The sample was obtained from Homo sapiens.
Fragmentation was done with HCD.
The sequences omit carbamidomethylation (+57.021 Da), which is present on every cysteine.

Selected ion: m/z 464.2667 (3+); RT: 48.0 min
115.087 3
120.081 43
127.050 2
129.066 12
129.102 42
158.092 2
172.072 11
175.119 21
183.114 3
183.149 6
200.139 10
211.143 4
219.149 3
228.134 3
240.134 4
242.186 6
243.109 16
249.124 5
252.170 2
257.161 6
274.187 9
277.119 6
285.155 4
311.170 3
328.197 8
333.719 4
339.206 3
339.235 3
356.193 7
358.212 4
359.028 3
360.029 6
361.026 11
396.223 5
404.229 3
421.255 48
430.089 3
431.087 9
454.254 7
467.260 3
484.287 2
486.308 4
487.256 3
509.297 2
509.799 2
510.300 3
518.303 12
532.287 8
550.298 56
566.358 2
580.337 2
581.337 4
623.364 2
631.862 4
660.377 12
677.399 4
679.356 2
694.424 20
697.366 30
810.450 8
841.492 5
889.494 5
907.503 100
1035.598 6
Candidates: {"AGNLKPLFEFVR": 0.99}
Modified residues: none | Elemental formula: C66H103N17O16 | Calculated monoisotopic mass: 1389.7769 Da | Precursor mass error: +1.0 ppm | Matched intensity: 83% | Protein: Elongator complex protein 6 (ELP6, Q0PNE2) | Residues: 112-123 | Protein's organism: Homo sapiens | Observed mass: 1389.778 Da | Order not fixed by the main ion series: none
Peak annotations:
115.087 3 unknown
120.081 43 imm(F)
127.050 2 unknown
129.066 12 b2
129.102 42 unknown
158.092 2 y1-NH3
172.072 11 int(GN)
175.119 21 y1
183.114 3 unknown
183.149 6 int(PL-CO)
200.139 10 int(NL-CO)
211.143 4 int(PL)
219.149 3 unknown
228.134 3 int(NL)
240.134 4 unknown
242.186 6 int(LK)
243.109 16 b3
249.124 5 int(FE-CO)
252.170 2 unknown
257.161 6 y2-NH3
274.187 9 y2
277.119 6 int(FE)
285.155 4 int(GNL)
311.170 3 unknown
328.197 8 a4
333.719 4 unknown
339.206 3 b7-NH3(2+)
339.235 3 unknown
356.193 7 b4
358.212 4 int(PLF)
359.028 3 unknown
360.029 6 unknown
361.026 11 unknown
396.223 5 unknown
404.229 3 y3-NH3
421.255 48 y3
430.089 3 unknown
431.087 9 unknown
454.254 7 y7(2+)
467.260 3 b5-NH3
484.287 2 b5
486.308 4 int(KPLF)
487.256 3 int(PLFE)
509.297 2 y8-H2O(2+)
509.799 2 y8-H2O(2+) 13C
510.300 3 y8-H2O(2+) 13C2
518.303 12 y8(2+)
532.287 8 y4-H2O
550.298 56 y4
566.358 2 unknown
580.337 2 unknown
581.337 4 b6
623.364 2 unknown
631.862 4 y10(2+)
660.377 12 y11(2+)
677.399 4 b7-NH3
679.356 2 y5-H2O
694.424 20 b7
697.366 30 y5
810.450 8 y6
841.492 5 b8
889.494 5 y7-H2O
907.503 100 y7
1035.598 6 y8